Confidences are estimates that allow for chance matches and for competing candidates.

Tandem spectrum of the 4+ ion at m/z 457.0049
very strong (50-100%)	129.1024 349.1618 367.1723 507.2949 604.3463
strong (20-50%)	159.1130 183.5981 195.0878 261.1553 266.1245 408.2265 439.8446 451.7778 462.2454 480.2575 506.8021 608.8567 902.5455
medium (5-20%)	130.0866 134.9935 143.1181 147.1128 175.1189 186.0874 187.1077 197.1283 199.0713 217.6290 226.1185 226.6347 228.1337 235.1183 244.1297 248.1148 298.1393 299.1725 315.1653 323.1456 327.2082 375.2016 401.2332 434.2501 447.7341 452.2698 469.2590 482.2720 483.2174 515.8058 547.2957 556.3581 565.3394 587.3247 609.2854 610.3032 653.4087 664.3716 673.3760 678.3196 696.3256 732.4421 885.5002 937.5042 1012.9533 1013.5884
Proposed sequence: HGATIESVQGLKPVFNK (very high, 99%)
PTMs: none
Chemical formula: C82H133N23O24
Share of listed intensity explained: 72%
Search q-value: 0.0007
Species: Caulobacter vibrioides
Order taken from the database: H1-G2, G10-L11
What each peak is: 147.1128 -> y1; 261.1553 -> y2; 408.2265 -> y3; 507.2949 -> y4; 604.3463 -> y5; 732.4421 -> y6; 902.5455 -> y8; 451.7778 -> y8^2+; 515.8058 -> y9^2+; 565.3394 -> y10^2+; 608.8567 -> y11^2+; 673.3760 -> y12^2+; 195.0878 -> b2; 266.1245 -> b3; 367.1723 -> b4; 480.2575 -> b5; 696.3256 -> b7; 129.1024 -> y1-18; 130.0866 -> y1-17; 244.1297 -> y2-17; 587.3247 -> y5-17; 1013.5884 -> y9-17; 664.3716 -> y12-18^2+; 248.1148 -> b3-18; 349.1618 -> b4-18; 462.2454 -> b5-18; 678.3196 -> b7-18; 159.1130 -> SV-28 internal; 186.0874 -> QG internal; 187.1077 -> SV internal; 197.1283 -> PV internal; 228.1337 -> VQ internal; 299.1725 -> QGL internal; 315.1653 -> SVQ internal

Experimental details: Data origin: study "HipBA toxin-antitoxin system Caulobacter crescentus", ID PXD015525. The sample is from Caulobacter vibrioides NA1000. The proteins had been digested by trypsin. Spectra were acquired by HCD fragmentation; the instrument was Q Exactive.